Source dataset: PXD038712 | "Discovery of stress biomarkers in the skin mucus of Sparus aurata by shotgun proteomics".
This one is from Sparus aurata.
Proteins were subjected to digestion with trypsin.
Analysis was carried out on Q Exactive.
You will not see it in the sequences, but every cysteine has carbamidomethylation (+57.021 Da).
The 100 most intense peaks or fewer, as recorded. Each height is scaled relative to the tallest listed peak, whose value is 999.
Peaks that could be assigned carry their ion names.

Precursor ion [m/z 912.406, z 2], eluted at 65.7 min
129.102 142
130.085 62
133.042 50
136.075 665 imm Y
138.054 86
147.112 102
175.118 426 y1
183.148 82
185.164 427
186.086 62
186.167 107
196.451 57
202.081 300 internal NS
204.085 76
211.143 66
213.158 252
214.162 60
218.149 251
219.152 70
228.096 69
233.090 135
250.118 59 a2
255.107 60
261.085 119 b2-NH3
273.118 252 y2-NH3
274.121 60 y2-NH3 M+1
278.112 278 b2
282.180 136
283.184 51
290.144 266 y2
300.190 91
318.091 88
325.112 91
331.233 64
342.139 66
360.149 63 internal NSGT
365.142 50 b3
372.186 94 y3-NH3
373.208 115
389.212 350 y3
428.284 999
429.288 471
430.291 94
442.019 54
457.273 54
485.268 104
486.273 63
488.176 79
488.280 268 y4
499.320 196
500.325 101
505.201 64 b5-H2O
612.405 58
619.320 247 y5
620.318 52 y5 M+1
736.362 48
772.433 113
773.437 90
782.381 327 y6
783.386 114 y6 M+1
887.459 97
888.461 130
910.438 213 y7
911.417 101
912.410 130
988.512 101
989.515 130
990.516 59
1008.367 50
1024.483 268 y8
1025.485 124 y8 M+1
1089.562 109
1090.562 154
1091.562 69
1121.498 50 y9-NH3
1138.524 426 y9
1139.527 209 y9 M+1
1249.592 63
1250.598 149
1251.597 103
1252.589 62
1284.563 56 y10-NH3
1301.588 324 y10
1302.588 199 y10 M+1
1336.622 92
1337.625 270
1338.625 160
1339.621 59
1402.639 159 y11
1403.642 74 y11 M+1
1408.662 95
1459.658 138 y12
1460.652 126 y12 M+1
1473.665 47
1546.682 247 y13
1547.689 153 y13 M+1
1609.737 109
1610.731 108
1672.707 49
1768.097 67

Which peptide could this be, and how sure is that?
YNSGTYNNQYMVVDR
Assignment confidence: very high

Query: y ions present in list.
y1, y2, y3, y4, y5, y6, y7, y8, y9, y10, y11, y12 and y13.

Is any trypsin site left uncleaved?
The peptide contains none.

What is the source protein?
Phospholipase B-like (PLBD1, A0A671V976), residues 351 to 365.

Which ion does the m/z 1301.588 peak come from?
You are looking at y10 at m/z 1301.588, which corresponds to the last 10 residues (YNNQYMVVDR), charge 1+.